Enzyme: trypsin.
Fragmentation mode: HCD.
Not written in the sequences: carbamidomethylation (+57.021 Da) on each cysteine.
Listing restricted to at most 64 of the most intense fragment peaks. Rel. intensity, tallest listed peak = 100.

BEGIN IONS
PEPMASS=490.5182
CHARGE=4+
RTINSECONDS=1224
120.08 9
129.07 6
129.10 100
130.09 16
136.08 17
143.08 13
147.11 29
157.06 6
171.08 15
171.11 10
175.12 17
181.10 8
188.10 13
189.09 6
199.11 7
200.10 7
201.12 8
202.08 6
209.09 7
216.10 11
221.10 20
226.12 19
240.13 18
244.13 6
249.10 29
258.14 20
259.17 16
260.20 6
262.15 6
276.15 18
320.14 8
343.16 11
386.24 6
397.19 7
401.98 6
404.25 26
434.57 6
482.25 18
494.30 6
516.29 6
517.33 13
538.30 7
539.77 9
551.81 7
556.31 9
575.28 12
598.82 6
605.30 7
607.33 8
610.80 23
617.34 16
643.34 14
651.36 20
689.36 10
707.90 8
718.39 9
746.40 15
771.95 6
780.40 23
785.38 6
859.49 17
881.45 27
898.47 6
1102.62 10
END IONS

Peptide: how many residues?
Length: 17 residues.

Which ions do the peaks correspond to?
147.11 = y(1) | 276.15 = y(2) | 404.25 = y(3) | 517.33 = y(4) | 259.17 = y(4)^2+ | 746.40 = y(6) | 859.49 = y(7) | 494.30 = y(8)^2+ | 1102.62 = y(9) | 551.81 = y(9)^2+ | 651.36 = y(11)^2+ | 434.57 = y(11)^3+ | 707.90 = y(12)^2+ | 771.95 = y(13)^2+ | 216.10 = b(2) | 607.33 = b(11)^2+ | 129.10 = y(1)-H2O | 130.09 = y(1)-NH3 | 258.14 = y(2)-H2O | 386.24 = y(3)-H2O | 598.82 = b(11)-NH3^2+ | 898.47 = b(16)-NH3^2+ | 188.10 = a(2) | 343.16 = LND internal

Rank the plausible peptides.
NTSNKIAQDKLNDIKEK (99%)

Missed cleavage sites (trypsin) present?
The missed-cleavage count is 3, with no cut after K5, K10 and K15.

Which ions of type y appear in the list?
y1, y2, y3, y4, y6, y7, y8, y9, y11, y12 and y13.

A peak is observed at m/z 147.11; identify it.
m/z 147.11 is y(1): the last residue (K), charge 1+.

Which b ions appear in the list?
b2 and b11.